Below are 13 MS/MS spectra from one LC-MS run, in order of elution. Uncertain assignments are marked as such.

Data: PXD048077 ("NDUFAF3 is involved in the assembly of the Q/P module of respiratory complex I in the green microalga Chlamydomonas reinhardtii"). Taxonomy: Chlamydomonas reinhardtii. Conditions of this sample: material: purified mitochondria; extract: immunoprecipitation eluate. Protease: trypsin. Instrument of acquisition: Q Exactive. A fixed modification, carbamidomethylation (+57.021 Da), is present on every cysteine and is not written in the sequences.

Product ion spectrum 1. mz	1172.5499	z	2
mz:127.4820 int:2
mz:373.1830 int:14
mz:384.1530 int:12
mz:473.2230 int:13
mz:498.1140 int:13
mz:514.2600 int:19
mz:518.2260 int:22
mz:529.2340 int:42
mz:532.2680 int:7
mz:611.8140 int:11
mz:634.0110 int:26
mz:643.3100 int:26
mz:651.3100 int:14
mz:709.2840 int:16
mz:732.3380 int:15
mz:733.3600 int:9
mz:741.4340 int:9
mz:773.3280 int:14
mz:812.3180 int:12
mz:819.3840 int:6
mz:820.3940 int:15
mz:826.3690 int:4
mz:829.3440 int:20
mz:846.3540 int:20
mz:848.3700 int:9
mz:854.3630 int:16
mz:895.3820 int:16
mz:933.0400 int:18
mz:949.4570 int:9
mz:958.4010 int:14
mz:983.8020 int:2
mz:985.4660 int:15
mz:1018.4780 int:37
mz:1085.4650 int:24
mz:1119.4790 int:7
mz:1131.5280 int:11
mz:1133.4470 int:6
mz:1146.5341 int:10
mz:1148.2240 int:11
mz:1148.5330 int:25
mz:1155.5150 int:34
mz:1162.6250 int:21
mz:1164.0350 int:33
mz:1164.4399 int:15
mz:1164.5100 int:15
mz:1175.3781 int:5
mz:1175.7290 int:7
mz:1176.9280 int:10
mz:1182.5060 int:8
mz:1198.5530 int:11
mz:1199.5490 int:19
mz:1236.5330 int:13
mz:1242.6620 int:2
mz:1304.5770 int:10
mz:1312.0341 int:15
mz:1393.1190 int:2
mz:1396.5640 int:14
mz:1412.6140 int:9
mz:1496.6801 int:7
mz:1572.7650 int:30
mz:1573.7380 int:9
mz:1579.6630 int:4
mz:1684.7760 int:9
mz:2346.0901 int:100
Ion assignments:
| m/z | ion |
|---|---|
| 532.2680 | y4 |
| 732.3380 | y6 |
| 819.3840 | y7 |
| 1018.4780 | y9 |
| 1146.5341 | y10 |
| 1572.7650 | y14 |
| 529.2340 | b5 |
| 829.3440 | b8 |
| 1085.4650 | b10 |
| 1198.5530 | b11 |
| 514.2600 | y4-H2O |
| 643.3100 | y5-H2O |
| 384.1530 | b4-NH3 |
| 812.3180 | b8-NH3 |
| 1164.0350 | precursor-NH3++ |
Interpretation: SGQQQDQGQQLQAQSAEEQQK
Match confidence: 90%
Modifications: none
Intensity explained: 31%
From protein: Heme O synthase (CHLRE_12g516350v5, A0A2K3D3S3)

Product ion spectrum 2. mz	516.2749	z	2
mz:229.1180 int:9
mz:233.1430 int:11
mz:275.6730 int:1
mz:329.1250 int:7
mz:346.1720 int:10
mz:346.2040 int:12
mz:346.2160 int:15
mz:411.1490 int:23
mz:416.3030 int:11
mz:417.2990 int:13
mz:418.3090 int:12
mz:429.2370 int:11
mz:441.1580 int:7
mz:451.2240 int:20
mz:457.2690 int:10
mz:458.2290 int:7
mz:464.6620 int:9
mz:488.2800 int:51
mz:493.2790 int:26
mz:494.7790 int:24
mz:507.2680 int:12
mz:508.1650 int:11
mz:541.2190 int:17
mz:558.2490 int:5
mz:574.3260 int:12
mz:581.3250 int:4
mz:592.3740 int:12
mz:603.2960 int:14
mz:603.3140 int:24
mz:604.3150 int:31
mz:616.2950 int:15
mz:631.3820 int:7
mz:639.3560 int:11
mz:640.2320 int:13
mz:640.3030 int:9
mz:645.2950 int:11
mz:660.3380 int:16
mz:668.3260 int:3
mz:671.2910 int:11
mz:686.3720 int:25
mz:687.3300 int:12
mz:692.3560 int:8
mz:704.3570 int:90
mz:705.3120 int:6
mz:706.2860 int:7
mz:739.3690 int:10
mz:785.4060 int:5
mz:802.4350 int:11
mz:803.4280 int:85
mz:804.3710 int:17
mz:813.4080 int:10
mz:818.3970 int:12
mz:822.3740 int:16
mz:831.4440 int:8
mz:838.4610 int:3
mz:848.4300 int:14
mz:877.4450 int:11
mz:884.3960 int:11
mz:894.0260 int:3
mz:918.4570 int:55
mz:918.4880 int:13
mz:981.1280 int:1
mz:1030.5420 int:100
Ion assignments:
| m/z | ion |
|---|---|
| 346.2040 | y3 |
| 488.2800 | y5 |
| 603.3140 | y6 |
| 704.3570 | y7 |
| 803.4280 | y8 |
| 918.4570 | y9 |
| 229.1180 | b2 |
| 429.2370 | b4 |
| 687.3300 | y7-NH3 |
| 785.4060 | y8-H2O |
| 451.2240 | y9-NH3++ |
| 668.3260 | b7-H2O |
| 739.3690 | b8-H2O |
| 507.2680 | precursor-H2O++ |
Interpretation: LDVTDAAAQK
Match confidence: 99%
Modifications: none
Intensity explained: 38%
From protein: Enoyl reductase (ER) domain-containing protein (CHLRE_16g677950v5, A0A2K3CV96)

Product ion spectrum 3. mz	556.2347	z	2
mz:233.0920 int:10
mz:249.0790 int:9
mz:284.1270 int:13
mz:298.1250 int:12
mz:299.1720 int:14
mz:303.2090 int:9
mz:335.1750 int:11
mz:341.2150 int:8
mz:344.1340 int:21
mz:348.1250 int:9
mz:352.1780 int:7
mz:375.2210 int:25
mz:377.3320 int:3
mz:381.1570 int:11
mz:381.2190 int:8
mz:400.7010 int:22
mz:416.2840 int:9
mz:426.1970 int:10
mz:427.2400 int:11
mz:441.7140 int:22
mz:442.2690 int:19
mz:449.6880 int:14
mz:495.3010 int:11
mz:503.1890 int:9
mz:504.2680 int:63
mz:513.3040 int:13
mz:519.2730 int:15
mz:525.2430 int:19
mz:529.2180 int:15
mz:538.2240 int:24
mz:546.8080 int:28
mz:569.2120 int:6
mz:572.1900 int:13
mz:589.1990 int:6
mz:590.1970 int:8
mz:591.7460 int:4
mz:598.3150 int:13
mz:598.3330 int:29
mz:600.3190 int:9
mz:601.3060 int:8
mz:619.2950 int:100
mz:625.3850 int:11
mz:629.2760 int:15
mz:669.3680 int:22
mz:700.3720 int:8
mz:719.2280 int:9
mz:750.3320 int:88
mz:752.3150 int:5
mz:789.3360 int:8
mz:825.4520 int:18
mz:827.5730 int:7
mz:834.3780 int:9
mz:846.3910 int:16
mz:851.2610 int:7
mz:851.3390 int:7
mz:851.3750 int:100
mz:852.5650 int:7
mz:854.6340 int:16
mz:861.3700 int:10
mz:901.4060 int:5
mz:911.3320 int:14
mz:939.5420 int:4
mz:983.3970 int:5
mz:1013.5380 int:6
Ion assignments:
| m/z | ion |
|---|---|
| 375.2210 | y3 |
| 504.2680 | y4 |
| 619.2950 | y5 |
| 750.3320 | y6 |
| 851.3750 | y7 |
| 426.1970 | y7++ |
| 344.1340 | b3-H2O |
| 590.1970 | b5-H2O |
| 719.2280 | b6-H2O |
| 233.0920 | a2 |
| 348.1250 | internal-TMD |
Interpretation: EMTMDEVEK
Match confidence: 99%
Modifications: none
Intensity explained: 42%
From protein: Tektin (CHLREDRAFT_24358, A8J8F6)

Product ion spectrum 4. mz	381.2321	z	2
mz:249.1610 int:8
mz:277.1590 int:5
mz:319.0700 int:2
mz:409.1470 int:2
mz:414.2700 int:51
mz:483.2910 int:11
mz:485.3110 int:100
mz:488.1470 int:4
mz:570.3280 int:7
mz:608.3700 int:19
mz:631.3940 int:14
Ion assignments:
| m/z | ion |
|---|---|
| 414.2700 | y4 |
| 485.3110 | y5 |
| 277.1590 | b2 |
| 249.1610 | a2 |
Interpretation: YIAPGLK
Match confidence: 90%
Modifications: none
Intensity explained: 74%
From protein: IQ motif and ubiquitin-like domain-containing protein (CHLRE_12g502000v5, A0A2K3D359)

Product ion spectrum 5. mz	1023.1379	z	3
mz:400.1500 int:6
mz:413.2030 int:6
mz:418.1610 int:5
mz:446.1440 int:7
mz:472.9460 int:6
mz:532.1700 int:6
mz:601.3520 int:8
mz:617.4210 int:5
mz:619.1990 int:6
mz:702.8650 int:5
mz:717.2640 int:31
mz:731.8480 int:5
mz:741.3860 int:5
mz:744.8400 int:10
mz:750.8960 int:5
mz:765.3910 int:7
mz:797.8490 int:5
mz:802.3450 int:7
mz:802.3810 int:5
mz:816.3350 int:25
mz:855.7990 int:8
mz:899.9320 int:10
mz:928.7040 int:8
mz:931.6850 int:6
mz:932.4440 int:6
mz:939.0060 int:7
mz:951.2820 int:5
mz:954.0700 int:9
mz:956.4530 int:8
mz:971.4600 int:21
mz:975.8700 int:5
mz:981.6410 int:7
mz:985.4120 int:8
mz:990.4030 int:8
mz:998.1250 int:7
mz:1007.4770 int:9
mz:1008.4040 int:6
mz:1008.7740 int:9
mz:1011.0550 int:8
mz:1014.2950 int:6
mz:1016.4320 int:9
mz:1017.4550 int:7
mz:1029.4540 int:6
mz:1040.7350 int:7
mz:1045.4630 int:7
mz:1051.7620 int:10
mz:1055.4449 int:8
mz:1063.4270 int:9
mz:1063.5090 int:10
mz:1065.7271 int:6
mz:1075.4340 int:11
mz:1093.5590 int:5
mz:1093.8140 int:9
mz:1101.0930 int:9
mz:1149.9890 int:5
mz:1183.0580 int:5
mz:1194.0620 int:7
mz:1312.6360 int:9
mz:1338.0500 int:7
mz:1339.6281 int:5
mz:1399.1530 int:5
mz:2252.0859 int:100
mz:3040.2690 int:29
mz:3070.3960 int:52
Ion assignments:
| m/z | ion |
|---|---|
| 971.4600 | y19++ |
| 2252.0859 | y23 |
| 446.1440 | b5 |
| 717.2640 | b8 |
| 816.3350 | b9 |
| 1055.4449 | b12 |
| 1017.4550 | precursor-NH3+++ |
Interpretation: SDAGDGDVVPAAAAGGPAAGQHEEVFQTDATR
Match confidence: 60%

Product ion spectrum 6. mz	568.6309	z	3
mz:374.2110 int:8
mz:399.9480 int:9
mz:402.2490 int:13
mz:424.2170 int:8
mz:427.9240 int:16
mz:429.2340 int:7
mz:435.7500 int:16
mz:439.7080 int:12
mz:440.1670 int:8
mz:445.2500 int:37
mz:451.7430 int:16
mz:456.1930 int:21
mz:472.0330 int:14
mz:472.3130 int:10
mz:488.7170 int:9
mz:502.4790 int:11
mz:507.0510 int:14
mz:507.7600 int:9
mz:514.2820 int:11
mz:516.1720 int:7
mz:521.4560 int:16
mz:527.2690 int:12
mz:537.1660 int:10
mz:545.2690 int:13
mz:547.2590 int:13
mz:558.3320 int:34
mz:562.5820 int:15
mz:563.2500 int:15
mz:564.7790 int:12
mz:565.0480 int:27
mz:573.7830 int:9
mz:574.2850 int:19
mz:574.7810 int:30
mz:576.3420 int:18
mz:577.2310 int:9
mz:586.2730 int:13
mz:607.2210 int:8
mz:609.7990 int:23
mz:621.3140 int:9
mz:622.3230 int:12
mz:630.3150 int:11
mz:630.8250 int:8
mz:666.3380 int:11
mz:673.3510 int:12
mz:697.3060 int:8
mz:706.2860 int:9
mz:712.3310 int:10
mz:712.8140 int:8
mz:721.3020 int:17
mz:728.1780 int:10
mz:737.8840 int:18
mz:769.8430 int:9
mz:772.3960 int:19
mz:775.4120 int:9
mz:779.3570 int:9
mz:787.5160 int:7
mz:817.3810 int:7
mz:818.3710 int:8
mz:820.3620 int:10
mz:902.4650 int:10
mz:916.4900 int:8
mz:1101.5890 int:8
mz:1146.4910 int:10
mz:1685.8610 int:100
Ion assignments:
| m/z | ion |
|---|---|
| 374.2110 | y4 |
| 445.2500 | y5 |
| 558.3320 | y6 |
| 673.3510 | y7 |
| 1101.5890 | y11 |
| 737.8840 | y14++ |
| 817.3810 | b8 |
| 630.3150 | b12++ |
| 621.3140 | b12-H2O++ |
| 429.2340 | internal-DVLT |
Interpretation: GTANMKDVLTDLAGAAR
Match confidence: 90%
Modifications: none
Intensity explained: 17%
From protein: Fungal lipase-type domain-containing protein (CHLRE_09g390615v5, A0A2K3DE56)

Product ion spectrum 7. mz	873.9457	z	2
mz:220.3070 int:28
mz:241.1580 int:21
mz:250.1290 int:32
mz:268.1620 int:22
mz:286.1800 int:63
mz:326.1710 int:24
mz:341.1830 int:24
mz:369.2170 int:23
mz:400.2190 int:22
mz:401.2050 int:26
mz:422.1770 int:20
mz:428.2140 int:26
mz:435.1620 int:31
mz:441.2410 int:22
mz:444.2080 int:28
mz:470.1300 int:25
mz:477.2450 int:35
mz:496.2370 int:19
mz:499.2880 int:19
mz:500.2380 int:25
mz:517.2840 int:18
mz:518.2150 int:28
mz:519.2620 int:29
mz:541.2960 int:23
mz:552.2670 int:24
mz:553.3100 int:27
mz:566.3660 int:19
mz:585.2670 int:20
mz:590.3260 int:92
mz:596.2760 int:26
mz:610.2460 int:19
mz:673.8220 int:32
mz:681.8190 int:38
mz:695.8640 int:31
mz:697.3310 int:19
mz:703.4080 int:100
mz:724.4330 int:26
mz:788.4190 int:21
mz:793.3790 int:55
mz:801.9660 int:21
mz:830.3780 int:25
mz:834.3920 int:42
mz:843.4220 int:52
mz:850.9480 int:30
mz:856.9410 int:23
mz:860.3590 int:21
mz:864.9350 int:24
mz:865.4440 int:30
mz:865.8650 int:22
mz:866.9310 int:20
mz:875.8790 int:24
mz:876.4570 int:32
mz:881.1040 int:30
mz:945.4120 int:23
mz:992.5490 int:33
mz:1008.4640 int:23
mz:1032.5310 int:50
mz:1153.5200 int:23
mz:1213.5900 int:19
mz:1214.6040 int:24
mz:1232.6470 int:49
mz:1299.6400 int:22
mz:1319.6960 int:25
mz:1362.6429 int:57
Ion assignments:
| m/z | ion |
|---|---|
| 477.2450 | y5 |
| 590.3260 | y6 |
| 703.4080 | y7 |
| 1032.5310 | y10 |
| 1232.6470 | y12 |
| 1319.6960 | y13 |
| 695.8640 | y14++ |
| 428.2140 | b5 |
| 830.3780 | b9 |
| 945.4120 | b10 |
| 400.2190 | a5 |
| 864.9350 | precursor-H2O++ |
| 865.4440 | precursor-NH3++ |
Interpretation: ALDGASSLDDVLLGTGSR
Match confidence: 99%
Modifications: none
Intensity explained: 27%
From protein: Dynamin-related GTPase (CHLRE_17g724150v5, A0A2K3CQI1)

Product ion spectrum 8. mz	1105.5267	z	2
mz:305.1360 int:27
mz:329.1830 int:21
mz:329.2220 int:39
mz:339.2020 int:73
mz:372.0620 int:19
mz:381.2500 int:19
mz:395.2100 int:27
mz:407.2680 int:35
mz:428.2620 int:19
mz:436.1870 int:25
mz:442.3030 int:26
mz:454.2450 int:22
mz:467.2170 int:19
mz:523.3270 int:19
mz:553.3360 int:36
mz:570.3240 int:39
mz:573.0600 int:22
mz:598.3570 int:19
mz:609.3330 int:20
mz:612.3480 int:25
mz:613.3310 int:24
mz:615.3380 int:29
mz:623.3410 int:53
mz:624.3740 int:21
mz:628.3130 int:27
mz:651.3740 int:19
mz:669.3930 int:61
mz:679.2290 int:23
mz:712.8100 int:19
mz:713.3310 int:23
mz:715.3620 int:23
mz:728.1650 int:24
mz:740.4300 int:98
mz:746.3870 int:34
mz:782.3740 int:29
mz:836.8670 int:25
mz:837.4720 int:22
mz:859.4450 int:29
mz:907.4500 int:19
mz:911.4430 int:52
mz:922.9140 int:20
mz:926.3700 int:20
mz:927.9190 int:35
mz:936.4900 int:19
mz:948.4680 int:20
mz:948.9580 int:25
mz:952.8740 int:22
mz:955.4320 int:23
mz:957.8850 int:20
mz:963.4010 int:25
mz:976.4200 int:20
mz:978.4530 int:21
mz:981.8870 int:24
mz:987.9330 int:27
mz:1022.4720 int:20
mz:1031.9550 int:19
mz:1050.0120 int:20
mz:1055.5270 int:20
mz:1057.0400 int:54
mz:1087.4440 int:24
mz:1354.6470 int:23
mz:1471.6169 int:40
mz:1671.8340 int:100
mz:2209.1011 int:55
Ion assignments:
| m/z | ion |
|---|---|
| 598.3570 | b7 |
| 669.3930 | b8 |
| 740.4300 | b9 |
| 339.2020 | b4-H2O |
| 523.3270 | b6-H2O |
| 651.3740 | b8-H2O |
Interpretation: SVAVLAGAAPEVCDMAWSYGR
Match confidence: 90%
Modifications: only the fixed ones
Intensity explained: 15%
From protein: Uncharacterized protein (CHLRE_12g511700v5, A8IKV5)

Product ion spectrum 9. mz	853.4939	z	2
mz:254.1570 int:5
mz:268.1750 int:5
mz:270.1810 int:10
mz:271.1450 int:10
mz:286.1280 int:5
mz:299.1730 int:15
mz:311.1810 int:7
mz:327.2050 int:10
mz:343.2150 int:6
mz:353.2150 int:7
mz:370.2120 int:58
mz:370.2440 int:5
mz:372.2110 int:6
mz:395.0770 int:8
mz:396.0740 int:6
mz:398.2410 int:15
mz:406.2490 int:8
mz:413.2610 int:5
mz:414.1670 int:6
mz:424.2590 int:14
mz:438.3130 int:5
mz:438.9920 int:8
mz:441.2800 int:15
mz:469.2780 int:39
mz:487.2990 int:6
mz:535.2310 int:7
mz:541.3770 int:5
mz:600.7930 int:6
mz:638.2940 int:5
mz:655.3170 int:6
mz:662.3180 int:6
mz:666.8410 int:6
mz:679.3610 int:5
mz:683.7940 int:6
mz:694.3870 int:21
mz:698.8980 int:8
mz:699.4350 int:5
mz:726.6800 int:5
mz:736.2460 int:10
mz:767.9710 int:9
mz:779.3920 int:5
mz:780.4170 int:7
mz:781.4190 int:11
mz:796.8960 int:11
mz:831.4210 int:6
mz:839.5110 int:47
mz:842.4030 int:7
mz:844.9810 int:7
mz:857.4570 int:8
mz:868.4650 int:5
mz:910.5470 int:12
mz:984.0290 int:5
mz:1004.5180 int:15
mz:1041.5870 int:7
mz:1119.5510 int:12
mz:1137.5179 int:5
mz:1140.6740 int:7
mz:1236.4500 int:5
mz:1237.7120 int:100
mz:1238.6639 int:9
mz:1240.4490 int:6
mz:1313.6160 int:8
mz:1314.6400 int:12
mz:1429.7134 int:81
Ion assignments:
| m/z | ion |
|---|---|
| 487.2990 | y4 |
| 839.5110 | y8 |
| 910.5470 | y9 |
| 1041.5870 | y10 |
| 1140.6740 | y11 |
| 1237.7120 | y12 |
| 299.1730 | b4 |
| 370.2120 | b5 |
| 469.2780 | b6 |
| 441.2800 | a6 |
| 844.9810 | precursor-NH3++ |
Interpretation: VAAGAVPVMAPALALAQR
Match confidence: 90%
Modifications: none
Intensity explained: 40%
From protein: Selenide, water dikinase (CHLRE_13g562501v5, A0A2K3CZ09)
Likely interfering peptide: LYPNVDFYSGLVYR, 2+, precursor 853.43. Ions: y6 694.3870, y7 857.4570, y8 1004.5180, y9 1119.5510, y12 1429.7134

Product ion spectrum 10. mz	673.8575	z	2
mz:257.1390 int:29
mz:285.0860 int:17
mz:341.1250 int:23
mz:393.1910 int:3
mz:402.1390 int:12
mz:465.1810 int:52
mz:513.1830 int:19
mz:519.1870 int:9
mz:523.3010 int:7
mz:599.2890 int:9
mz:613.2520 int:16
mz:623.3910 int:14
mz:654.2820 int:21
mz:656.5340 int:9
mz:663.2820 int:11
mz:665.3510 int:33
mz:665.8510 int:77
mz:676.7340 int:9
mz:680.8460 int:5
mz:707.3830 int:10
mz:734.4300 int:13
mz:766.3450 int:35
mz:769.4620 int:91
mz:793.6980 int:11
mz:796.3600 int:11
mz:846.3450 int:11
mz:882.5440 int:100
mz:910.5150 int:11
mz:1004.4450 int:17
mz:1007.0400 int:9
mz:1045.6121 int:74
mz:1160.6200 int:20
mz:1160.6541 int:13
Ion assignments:
| m/z | ion |
|---|---|
| 769.4620 | y6 |
| 882.5440 | y7 |
| 1045.6121 | y8 |
| 523.3010 | y8++ |
| 1160.6200 | y9 |
| 465.1810 | b3 |
| 665.3510 | precursor-NH3++ |
Interpretation: WDYIFSFIKK
Match confidence: 90%
Modifications: none
Intensity explained: 47%
From protein: Malate synthase (MS1, Q6X898)

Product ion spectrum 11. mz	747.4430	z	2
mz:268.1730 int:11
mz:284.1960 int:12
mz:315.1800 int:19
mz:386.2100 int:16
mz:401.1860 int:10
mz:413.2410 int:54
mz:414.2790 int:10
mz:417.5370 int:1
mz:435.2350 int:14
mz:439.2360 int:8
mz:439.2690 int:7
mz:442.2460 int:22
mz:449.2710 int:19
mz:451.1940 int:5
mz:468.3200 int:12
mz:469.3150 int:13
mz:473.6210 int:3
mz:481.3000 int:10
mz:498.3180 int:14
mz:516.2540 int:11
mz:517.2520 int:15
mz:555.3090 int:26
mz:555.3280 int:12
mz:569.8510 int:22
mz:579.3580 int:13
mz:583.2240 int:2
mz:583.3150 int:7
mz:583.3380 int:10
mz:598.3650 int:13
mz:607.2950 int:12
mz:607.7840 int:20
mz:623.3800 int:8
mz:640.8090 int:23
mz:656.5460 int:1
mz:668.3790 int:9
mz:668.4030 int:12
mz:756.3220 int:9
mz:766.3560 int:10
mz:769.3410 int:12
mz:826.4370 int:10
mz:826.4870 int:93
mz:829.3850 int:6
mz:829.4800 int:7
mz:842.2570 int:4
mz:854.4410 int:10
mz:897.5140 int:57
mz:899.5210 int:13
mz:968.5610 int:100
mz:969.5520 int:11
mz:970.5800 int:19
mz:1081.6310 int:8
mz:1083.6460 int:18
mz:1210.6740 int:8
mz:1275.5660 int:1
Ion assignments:
| m/z | ion |
|---|---|
| 414.2790 | y4 |
| 826.4870 | y8 |
| 897.5140 | y9 |
| 449.2710 | y9++ |
| 968.5610 | y10 |
| 1081.6310 | y11 |
| 1210.6740 | y12 |
| 284.1960 | b3 |
| 413.2410 | b4 |
| 668.4030 | b7 |
| 579.3580 | b6-H2O |
Interpretation: ALVELAAPMLAGLPK
Match confidence: 90%
Modifications: none
Intensity explained: 44%
From protein: Uncharacterized protein (CHLRE_17g722800v5, A8J6H8)

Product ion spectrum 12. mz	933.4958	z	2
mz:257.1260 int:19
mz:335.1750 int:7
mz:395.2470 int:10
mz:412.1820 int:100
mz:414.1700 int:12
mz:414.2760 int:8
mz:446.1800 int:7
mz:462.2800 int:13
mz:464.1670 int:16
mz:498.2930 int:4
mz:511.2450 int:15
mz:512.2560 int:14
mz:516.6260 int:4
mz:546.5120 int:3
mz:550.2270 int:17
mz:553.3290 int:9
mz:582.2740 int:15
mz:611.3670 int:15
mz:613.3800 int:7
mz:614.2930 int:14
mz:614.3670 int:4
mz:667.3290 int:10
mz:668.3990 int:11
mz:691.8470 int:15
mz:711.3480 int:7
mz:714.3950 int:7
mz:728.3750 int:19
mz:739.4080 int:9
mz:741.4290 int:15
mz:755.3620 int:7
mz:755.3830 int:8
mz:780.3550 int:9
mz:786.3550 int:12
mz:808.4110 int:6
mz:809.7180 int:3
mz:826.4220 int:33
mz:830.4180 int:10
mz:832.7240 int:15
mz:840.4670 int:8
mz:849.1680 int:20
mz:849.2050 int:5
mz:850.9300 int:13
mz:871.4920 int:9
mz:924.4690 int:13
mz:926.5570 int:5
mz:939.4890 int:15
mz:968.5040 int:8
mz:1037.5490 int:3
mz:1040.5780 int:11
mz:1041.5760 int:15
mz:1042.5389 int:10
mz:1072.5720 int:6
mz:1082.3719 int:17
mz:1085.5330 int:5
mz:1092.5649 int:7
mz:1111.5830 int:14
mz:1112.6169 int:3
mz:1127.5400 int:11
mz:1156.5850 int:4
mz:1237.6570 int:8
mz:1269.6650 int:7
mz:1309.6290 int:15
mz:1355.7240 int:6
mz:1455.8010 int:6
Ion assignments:
| m/z | ion |
|---|---|
| 414.2760 | y4 |
| 741.4290 | y7 |
| 1040.5780 | y10 |
| 1355.7240 | y13 |
| 412.1820 | b5 |
| 511.2450 | b6 |
| 755.3830 | b8 |
| 826.4220 | b9 |
| 808.4110 | b9-H2O |
| 257.1260 | internal-QAG |
Interpretation: DPGAAVMLADLAQQAGLPK
Match confidence: 90%
Modifications: none
Intensity explained: 29%
From protein: methylmalonate-semialdehyde dehydrogenase (CoA acylating) (CHLRE_16g675650v5, A8J3L9)

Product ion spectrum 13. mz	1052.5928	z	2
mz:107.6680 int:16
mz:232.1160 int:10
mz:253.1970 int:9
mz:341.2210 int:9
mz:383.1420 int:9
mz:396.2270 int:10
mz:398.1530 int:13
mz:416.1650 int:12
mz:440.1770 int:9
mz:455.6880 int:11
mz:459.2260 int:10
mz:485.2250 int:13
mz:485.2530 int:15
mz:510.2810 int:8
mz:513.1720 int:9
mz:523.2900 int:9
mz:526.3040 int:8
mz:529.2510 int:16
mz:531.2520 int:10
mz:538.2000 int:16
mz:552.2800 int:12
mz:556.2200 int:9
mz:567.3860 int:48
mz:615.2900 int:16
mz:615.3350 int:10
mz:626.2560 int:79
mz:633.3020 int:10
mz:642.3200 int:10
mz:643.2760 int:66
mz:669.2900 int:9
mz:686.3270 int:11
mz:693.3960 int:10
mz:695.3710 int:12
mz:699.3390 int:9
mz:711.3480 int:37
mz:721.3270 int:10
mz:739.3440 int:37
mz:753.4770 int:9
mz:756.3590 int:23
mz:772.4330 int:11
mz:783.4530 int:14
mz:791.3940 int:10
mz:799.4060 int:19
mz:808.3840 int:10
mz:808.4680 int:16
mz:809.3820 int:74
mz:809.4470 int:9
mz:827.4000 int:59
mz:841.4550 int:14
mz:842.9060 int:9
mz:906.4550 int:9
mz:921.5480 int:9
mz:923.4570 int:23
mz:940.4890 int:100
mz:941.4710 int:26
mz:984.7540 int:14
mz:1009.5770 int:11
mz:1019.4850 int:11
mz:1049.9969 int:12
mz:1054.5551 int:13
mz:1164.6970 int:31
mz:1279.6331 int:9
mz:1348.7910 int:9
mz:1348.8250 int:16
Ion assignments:
| m/z | ion |
|---|---|
| 567.3860 | y5 |
| 753.4770 | y7 |
| 526.3040 | y11++ |
| 1164.6970 | y12 |
| 1348.8250 | y14 |
| 643.2760 | b6 |
| 756.3590 | b7 |
| 827.4000 | b8 |
| 940.4890 | b9 |
| 398.1530 | b4-H2O |
| 513.1720 | b5-NH3 |
| 626.2560 | b6-NH3 |
| 739.3440 | b7-NH3 |
| 809.3820 | b8-H2O |
| 923.4570 | b9-NH3 |
| 799.4060 | a8 |
Interpretation: GGWDNLLAIIPGGSSVPLLPK
Match confidence: 90%
Modifications: none
Intensity explained: 52%